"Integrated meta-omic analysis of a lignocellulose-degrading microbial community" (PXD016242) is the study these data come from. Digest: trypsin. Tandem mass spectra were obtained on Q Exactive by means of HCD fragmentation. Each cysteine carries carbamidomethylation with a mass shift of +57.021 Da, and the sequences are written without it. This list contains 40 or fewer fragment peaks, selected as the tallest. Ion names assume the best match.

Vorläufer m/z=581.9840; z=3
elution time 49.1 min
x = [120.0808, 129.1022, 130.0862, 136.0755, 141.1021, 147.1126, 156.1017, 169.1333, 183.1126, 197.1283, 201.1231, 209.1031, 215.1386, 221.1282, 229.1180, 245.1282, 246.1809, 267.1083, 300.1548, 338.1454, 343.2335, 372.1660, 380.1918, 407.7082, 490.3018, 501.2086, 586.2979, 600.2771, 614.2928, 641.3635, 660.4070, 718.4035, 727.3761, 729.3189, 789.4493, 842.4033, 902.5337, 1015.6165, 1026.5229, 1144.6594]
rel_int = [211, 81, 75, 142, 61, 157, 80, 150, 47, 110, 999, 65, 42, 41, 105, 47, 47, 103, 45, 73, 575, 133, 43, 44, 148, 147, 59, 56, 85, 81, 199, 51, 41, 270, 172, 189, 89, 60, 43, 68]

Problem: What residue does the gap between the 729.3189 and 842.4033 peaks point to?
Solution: The two peaks differ by 113.0844; this matches leucine or isoleucine (L/I), residue mass 113.0841.

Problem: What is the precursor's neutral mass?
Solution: M = (m/z − 1.00728) × 3 = 1742.930 Da.

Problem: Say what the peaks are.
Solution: 147.1126 is y1; 246.1809 is y2; 343.2335 is y3; 490.3018 is y4; 660.4070 is y6; 789.4493 is y7; 902.5337 is y8; 1015.6165 is y9; 1144.6594 is y10; 641.3635 is y11^2; 229.1180 is b2; 600.2771 is b5; 729.3189 is b6; 842.4033 is b7; 129.1022 is y1-H2O; 130.0862 is y1-NH3; 201.1231 is a2; 169.1333 is int(PV-CO); 197.1283 is int(PV); 209.1031 is int(AH); 245.1282 is int(FP); 267.1083 is int(HE); 300.1548 is int(IEG); 338.1454 is int(AHE); 372.1660 is int(YAH); 380.1918 is int(HEI); 501.2086 is int(YAHE); 120.0808 is Imm-F; 136.0755 is Imm-Y

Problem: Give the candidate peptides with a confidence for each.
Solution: DIYAHEIIEGLFPVK
Reliability: 99%

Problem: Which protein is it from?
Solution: Transcriptional regulator, CdaR (Cthe_1861, A3DGK3, Acetivibrio thermocellus), residues 154 to 168.

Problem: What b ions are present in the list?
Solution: b2, b5, b6 and b7.

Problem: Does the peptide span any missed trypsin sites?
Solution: No site was missed.

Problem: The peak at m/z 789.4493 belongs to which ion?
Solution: m/z 789.4493: y7, the last 7 residues (EGLFPVK), charge 1+.